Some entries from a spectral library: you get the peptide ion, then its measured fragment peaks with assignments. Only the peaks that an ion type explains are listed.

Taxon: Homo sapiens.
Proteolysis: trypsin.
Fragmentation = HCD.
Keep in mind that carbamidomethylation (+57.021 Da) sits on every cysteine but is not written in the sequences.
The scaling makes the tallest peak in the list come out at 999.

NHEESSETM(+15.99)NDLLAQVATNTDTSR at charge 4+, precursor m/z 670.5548
200.104	233	internal AQ
313.189	94	internal LAQ
343.164	112	internal NDL
363.202	141	y3
388.681	109	y7-H2O²⁺
397.688	134	y7²⁺
424.199	94	y8-H2O²⁺
448.677	115	b8-H2O²⁺
457.684	94	b8²⁺
473.737	85	y9-H2O²⁺
478.231	211	y4
510.200	109	b4
522.195	202	b9-H2O²⁺
573.288	126	y11-H2O²⁺
579.281	296	y5
597.232	85	b5
629.826	92	y12-H2O²⁺
636.725	136	b11-H2O²⁺
637.228	147	b11-NH3²⁺
645.733	386	b11²⁺
684.265	111	b6
686.364	94	y13-H2O²⁺
693.327	462	y6
693.769	227	b12-NH3²⁺
702.277	309	b12²⁺
749.814	203	b13-H2O²⁺
758.821	301	b13²⁺
776.360	89	y7-H2O
777.343	146	y7-NH3
785.329	101	b14-H2O²⁺
794.366	999	y7
813.304	333	b7
847.397	229	y8-H2O
849.866	103	b15-NH3²⁺
858.370	210	b15²⁺
865.407	696	y8
896.339	160	b8-H2O
907.906	101	b16²⁺
914.353	160	b8
946.463	143	y9-H2O
964.477	267	y9
1061.400	80	b9
Conf.: 99%

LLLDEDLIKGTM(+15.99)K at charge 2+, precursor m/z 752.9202
129.102	385	y1-H2O
130.086	168	y1-NH3
147.113	301	y1
199.181	999	a2
227.176	897	b2
342.201	73	internal LLD
358.160	83	internal LDE
360.101	86	internal DED
452.214	240	y4
455.286	140	b4
473.185	148	internal LDED
516.310	139	y5-CH4SO
580.311	325	y5
583.291	87	y10²⁺
607.829	208	y11-CH4SO²⁺
639.834	310	y11²⁺
640.338	446	y11²⁺ 13C
664.376	75	y12-CH4SO²⁺
693.390	145	y6
696.367	72	y12²⁺
699.350	222	b6
806.470	139	y7
921.486	146	y8
1050.540	187	y9
1165.571	338	y10
1214.650	167	y11-CH4SO
1278.650	337	y11
Conf.: 99%

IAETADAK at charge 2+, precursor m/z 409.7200
157.133	374	a2
185.128	388	b2
218.149	477	y2
333.174	78	y3
505.262	311	y5
616.290	139	y6-H2O
634.302	579	y6
705.339	999	y7
Conf.: 90%

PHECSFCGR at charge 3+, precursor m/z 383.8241
102.055	25	imm. E
110.072	78	imm. H
112.087	21	imm. R-NH3
120.081	859	imm. F
133.043	119	imm. C(cam)
158.093	52	y1-NH3
175.119	141	y1
188.076	31	y3-NH3²⁺
196.590	42	y3²⁺
215.114	22	y2-NH3
218.060	25	internal CG
232.141	258	y2
235.119	239	b2
262.600	56	b4²⁺
270.123	32	y4²⁺
297.111	21	b5-H2O²⁺
306.116	20	b5²⁺
364.162	86	b3
375.145	79	y3-NH3
392.171	999	y3
524.193	84	b4
539.240	257	y4
583.230	30	a5
593.214	164	b5-H2O
611.225	206	b5
626.272	67	y5
740.283	24	b6-H2O
758.294	22	b6
Conf.: 99%